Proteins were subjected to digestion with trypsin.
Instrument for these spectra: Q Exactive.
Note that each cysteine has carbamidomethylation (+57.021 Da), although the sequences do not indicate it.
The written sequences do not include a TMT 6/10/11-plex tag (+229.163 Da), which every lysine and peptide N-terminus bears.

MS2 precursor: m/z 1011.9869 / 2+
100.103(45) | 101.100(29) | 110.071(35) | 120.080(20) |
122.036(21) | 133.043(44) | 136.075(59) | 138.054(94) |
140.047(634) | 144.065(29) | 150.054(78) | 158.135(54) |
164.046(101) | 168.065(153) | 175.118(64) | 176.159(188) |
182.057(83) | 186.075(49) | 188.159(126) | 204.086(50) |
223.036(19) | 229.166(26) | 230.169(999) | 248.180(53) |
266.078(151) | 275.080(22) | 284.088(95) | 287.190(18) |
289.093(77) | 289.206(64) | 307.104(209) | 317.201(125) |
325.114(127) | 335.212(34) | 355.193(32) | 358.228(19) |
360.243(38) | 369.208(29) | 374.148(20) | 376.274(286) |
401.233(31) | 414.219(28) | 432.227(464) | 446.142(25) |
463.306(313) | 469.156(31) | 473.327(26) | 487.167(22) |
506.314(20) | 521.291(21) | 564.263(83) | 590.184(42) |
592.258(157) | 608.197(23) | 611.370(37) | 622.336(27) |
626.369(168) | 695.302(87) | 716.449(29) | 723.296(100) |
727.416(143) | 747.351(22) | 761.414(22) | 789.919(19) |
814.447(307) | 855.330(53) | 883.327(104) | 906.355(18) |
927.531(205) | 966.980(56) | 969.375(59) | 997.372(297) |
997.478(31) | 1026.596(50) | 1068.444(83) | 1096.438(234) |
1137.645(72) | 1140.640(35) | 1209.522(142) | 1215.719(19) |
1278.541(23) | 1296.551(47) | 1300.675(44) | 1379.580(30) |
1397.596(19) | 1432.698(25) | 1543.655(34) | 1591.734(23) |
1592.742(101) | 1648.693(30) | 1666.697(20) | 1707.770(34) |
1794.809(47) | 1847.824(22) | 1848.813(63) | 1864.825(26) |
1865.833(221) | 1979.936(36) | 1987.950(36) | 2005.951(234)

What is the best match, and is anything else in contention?
1. SDCMCNVLSTYSK 99%

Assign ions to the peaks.
133.043: imm. C(cam); 136.075: imm. Y; 230.169: cleaved tag; 289.206: a1; 317.201: b1; 374.148: int. CNV; 376.274: y1; 414.219: b2-18; 432.227: b2; 463.306: y2; 564.263: a3; 592.258: b3; 626.369: y3; 695.302: a4; 723.296: b4; 727.416: y4; 814.447: y5; 855.330: a5; 883.327: b5; 927.531: y6; 969.375: a6; 997.372: b6; 1026.596: y7; 1068.444: a7; 1096.438: b7; 1140.640: y8; 1209.522: b8; 1278.541: b9-18; 1296.551: b9; 1300.675: y9; 1379.580: b10-18; 1397.596: b10; 1591.734: y11

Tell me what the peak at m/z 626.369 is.
Ion: y3. m/z: 626.369. Corresponds to the last 3 residues (YSK), charge 1+.

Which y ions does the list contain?
y1, y2, y3, y4, y5, y6, y7, y8, y9 and y11.

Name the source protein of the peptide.
Uncharacterized protein (NEMVEDRAFT_v1g203270, A7RWN6), residues 725 to 737; number of other genes with the same peptide: 1.